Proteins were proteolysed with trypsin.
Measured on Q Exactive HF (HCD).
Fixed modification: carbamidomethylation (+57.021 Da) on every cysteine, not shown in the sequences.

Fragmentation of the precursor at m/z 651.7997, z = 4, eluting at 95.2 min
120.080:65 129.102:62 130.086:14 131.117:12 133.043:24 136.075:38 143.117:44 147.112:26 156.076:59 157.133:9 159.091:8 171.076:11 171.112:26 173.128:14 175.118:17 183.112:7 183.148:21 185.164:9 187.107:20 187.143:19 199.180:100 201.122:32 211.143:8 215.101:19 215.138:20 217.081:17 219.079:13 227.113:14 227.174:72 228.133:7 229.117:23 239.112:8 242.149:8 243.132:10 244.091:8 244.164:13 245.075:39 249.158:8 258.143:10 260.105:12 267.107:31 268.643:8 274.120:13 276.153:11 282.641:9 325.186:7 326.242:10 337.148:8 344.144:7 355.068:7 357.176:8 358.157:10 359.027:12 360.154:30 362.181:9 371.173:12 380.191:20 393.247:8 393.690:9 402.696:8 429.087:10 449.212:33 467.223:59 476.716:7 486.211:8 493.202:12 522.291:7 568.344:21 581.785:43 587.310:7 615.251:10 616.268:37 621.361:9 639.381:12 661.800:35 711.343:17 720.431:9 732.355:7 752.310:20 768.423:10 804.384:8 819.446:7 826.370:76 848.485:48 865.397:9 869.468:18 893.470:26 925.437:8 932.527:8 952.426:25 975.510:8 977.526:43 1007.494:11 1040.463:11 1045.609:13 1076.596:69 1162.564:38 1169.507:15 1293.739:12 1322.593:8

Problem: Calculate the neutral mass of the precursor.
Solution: Neutral mass = 4 × (m/z − 1.00728) = 2603.170 Da.

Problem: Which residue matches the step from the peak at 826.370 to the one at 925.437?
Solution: gap=99.067; residue=valine (V); residue mass=99.068

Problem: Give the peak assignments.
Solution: 120.080 -> imm F | 133.043 -> imm C(cam) | 156.076 -> y1 | 227.113 -> y2 | 239.112 -> a2 | 267.107 -> b2 | 282.641 -> b5^2 | 344.144 -> int(VDE) | 358.157 -> int(DEI) | 360.154 -> int(PFD) | 362.181 -> b3-18 | 371.173 -> int(ICP) | 380.191 -> b3 | 449.212 -> b4-18 | 467.223 -> b4 | 476.716 -> y8^2 | 486.211 -> y4 | 581.785 -> y10^2 | 615.251 -> y5 | 661.800 -> y11^2 | 711.343 -> b6 | 752.310 -> y6 | 826.370 -> b7 | 865.397 -> y7 | 925.437 -> b8 | 952.426 -> y8 | 1040.463 -> b9 | 1162.564 -> y10 | 1169.507 -> b10 | 1322.593 -> y11

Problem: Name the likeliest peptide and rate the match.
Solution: HEISPFDVDEICPISLHEMQAH
Probability correct: 99%
Lower-ranked matches: none